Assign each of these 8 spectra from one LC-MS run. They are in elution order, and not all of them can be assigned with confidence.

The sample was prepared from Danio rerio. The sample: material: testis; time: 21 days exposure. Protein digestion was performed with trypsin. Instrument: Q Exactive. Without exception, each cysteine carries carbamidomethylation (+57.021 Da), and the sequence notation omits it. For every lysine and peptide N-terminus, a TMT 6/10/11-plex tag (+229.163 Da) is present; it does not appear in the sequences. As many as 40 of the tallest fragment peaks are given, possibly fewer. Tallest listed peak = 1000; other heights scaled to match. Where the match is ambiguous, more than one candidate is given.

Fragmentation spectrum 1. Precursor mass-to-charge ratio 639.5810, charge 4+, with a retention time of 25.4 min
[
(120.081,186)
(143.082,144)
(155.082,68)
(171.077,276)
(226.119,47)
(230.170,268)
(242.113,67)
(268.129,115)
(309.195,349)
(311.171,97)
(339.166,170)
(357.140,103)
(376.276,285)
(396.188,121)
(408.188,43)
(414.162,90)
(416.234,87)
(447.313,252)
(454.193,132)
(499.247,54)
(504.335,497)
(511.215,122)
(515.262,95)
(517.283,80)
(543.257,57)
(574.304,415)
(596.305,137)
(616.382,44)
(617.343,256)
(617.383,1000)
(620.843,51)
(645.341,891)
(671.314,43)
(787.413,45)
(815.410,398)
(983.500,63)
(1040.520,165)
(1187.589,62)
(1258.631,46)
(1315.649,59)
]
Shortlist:
1. GETGAP(ox)GPAGFAGPP(ox)GADGLP(ox)GAK - moderate
Precursor neutral mass: 2554.295 Da
Explained peaks: 120.081 -> F immonium, 143.082 -> internal P(ox)G-28, 155.082 -> internal GP, 171.077 -> internal P(ox)G, 226.119 -> internal GPA, 230.170 -> cleaved tag, 242.113 -> internal GAP(ox), 268.129 -> internal P(ox)GP, 309.195 -> y4(2+), 339.166 -> internal AP(ox)GP, 357.140 -> internal P(ox)GAD, 376.276 -> y1, 396.188 -> internal P(ox)GPAG, 414.162 -> internal P(ox)GADG, 416.234 -> b2, 447.313 -> y2, 454.193 -> internal PP(ox)GAD, 504.335 -> y3, 511.215 -> internal PP(ox)GADG, 517.283 -> b3, 543.257 -> internal P(ox)GPAGF, 574.304 -> b4, 617.343 -> a5, 617.383 -> y4, 620.843 -> y11(2+), 645.341 -> b5, 787.413 -> a7, 815.410 -> b7, 983.500 -> b9, 1040.520 -> b10, 1187.589 -> b11, 1258.631 -> b12, 1315.649 -> b13

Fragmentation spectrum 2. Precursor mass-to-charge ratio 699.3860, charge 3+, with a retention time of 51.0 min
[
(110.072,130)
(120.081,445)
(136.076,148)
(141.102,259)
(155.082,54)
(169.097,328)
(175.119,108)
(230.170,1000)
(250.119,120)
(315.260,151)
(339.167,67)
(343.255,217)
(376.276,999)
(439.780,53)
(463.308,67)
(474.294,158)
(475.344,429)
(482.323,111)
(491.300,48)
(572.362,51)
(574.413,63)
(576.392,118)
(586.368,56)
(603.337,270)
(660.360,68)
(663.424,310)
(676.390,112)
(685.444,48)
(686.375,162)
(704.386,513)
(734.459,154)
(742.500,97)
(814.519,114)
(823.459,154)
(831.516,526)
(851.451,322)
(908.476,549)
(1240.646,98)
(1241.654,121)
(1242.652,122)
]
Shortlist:
1. LMETFGPSTAPASTVK with an M+1 precursor - very strong
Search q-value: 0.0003
Precursor neutral mass: 2095.136 Da (M+1 peak)
Residues whose order the peaks leave open: P7-A10
Explained peaks: 120.081 -> F immonium, 141.102 -> internal AP-28, 155.082 -> internal GP, 169.097 -> internal AP, 230.170 -> cleaved tag, 315.260 -> a1, 343.255 -> b1, 376.276 -> y1, 474.294 -> b2, 475.344 -> y2, 576.392 -> y3, 603.337 -> b3, 663.424 -> y4, 676.390 -> a4, 686.375 -> b4-18, 704.386 -> b4, 734.459 -> y5, 823.459 -> a5, 831.516 -> y6, 851.451 -> b5, 908.476 -> b6

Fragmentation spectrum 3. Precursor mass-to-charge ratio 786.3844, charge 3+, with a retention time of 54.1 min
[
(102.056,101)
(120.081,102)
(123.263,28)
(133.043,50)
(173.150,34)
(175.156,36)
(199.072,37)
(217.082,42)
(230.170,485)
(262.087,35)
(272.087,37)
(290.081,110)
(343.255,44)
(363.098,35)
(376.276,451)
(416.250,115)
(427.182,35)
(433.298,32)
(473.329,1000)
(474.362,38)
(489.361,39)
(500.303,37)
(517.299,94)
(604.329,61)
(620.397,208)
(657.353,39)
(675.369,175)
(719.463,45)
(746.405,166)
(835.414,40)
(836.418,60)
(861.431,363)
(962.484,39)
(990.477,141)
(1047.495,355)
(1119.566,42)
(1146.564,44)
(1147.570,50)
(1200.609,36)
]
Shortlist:
1. WTSAADEGVSDCEVFPK with an M+1 precursor - very strong
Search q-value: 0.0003
Precursor neutral mass: 2356.131 Da (M+1 peak)
Residues whose order the peaks leave open: S10-E13
Explained peaks: 102.056 -> E immonium, 120.081 -> F immonium, 133.043 -> C(cam) immonium, 230.170 -> cleaved tag, 262.087 -> internal CE-28, 290.081 -> internal CE, 363.098 -> internal SDC, 376.276 -> y1, 416.250 -> b1, 473.329 -> y2, 517.299 -> b2, 604.329 -> b3, 620.397 -> y3, 657.353 -> b4-18, 675.369 -> b4, 719.463 -> y4, 746.405 -> b5, 861.431 -> b6, 962.484 -> a7, 990.477 -> b7, 1047.495 -> b8, 1146.564 -> b9, 1147.570 -> b9 13C

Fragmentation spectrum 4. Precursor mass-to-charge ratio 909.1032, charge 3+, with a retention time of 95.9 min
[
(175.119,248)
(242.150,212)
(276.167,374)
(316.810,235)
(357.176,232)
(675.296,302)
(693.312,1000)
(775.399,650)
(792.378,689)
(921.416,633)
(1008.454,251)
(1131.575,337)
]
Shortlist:
1. DCSTVESQLQDVQEVLQEETR with an M+3 precursor - strong
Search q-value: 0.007
Precursor neutral mass: 2724.288 Da (M+3 peak)
Residues whose order the peaks leave open: D1-T4, Q8-V12, Q13-V15, L16-E19
Explained peaks: 175.119 -> y1, 242.150 -> internal QL, 276.167 -> y2, 357.176 -> internal LQD, 675.296 -> b4-18, 693.312 -> b4, 775.399 -> y6, 792.378 -> b5, 921.416 -> b6, 1008.454 -> b7, 1131.575 -> y9

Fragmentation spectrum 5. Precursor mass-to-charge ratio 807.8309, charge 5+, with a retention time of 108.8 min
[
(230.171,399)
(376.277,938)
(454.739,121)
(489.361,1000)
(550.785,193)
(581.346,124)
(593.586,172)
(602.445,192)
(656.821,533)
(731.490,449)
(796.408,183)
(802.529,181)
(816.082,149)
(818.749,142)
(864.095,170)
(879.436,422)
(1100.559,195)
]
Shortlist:
1. QREEQAEPDGTEEADKISYLLGLNSAELLK with an M+1 precursor - weak
2. QREEQAEPDGTEEADKISYLLGLN(deam)SAELLK - very weak
The extra dalton could be deamidation or an isotope peak.
Precursor neutral mass: 4034.118 Da (M+1 peak)
Explained peaks for the leading candidate: 230.171 -> cleaved tag, 376.277 -> y1, 489.361 -> y2, 550.785 -> b7(2+), 602.445 -> y3, 656.821 -> b9(2+), 731.490 -> y4, 802.529 -> y5, 1100.559 -> b7

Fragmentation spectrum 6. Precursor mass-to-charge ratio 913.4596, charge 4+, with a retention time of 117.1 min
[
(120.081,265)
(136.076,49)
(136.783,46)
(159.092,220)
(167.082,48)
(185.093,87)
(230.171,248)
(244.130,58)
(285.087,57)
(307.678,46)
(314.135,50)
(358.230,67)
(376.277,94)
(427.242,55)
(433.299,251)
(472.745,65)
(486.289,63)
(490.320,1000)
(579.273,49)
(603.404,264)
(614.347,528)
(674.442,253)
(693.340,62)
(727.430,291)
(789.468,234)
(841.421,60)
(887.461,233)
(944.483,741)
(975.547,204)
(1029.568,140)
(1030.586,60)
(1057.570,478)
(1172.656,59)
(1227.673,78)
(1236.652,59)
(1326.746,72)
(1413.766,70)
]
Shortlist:
1. GAQQLCGILGVSPSELSEGGEDGGFWDALGGK with an M+1 precursor - very strong
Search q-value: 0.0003
Precursor neutral mass: 3649.809 Da (M+1 peak)
Residues whose order the peaks leave open: G1-A2, L9-G10, P13-D22, G23-F25
Explained peaks: 120.081 -> F immonium, 159.092 -> W immonium, 167.082 -> internal SP-18, 185.093 -> internal SP, 230.171 -> cleaved tag, 244.130 -> internal GVS, 314.135 -> internal PSE, 358.230 -> b2, 376.277 -> y1, 433.299 -> y2, 486.289 -> b3, 490.320 -> y3, 603.404 -> y4, 614.347 -> b4, 674.442 -> y5, 727.430 -> b5, 789.468 -> y6, 887.461 -> b6, 944.483 -> b7, 975.547 -> y7, 1029.568 -> a8, 1057.570 -> b8, 1227.673 -> b10, 1236.652 -> y10, 1326.746 -> b11, 1413.766 -> b12

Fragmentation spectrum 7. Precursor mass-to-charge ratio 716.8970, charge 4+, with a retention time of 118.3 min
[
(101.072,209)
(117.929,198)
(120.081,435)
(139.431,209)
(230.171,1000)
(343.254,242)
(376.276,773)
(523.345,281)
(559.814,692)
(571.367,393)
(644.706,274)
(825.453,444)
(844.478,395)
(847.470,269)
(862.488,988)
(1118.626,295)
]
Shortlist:
1. LLDFGSLSNLQVTQPPVGMNFK with an M+1 precursor - moderate
2. LLDFGSLSNLQ(deam)VTQPPVGMNFK - very weak
3. LLDFGSLSNLQVTQ(deam)PPVGMNFK - very weak
The extra dalton could be deamidation or an isotope peak.
Precursor neutral mass: 2863.559 Da (M+1 peak)
Explained peaks for the leading candidate: 101.072 -> Q immonium, 120.081 -> F immonium, 230.171 -> cleaved tag, 343.254 -> b1, 376.276 -> y1, 523.345 -> y2, 559.814 -> y8(2+), 571.367 -> b3, 825.453 -> y5, 844.478 -> y13(2+), 862.488 -> b6, 1118.626 -> y8

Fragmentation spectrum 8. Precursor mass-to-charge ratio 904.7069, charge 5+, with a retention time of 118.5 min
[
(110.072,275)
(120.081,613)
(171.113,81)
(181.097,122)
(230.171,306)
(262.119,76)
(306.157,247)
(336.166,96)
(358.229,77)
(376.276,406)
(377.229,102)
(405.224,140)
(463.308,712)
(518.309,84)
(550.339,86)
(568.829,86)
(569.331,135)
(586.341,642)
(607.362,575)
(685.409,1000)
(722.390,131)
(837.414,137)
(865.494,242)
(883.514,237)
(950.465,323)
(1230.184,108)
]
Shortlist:
1. QIDVPTLTGAFGILPAHVPTLQVLRPGVVTVFNDDGSSK with an M+2 precursor - moderate
2. QIDVPTLTGAFGILPAHVPTLQVLRPGVVTVFN(deam)DDGSSK with an M+1 precursor - very weak
The extra dalton could be deamidation or an isotope peak.
Precursor neutral mass: 4518.498 Da (M+2 peak)
Explained peaks for the leading candidate: 110.072 -> H immonium, 120.081 -> F immonium, 171.113 -> internal GI, 230.171 -> cleaved tag, 262.119 -> internal FN, 306.157 -> internal PAH, 358.229 -> b1, 376.276 -> y1, 405.224 -> internal PAHV, 463.308 -> y2, 550.339 -> y3, 586.341 -> b3, 607.362 -> y4, 685.409 -> b4, 722.390 -> y5, 837.414 -> y6, 865.494 -> b6-18, 883.514 -> b6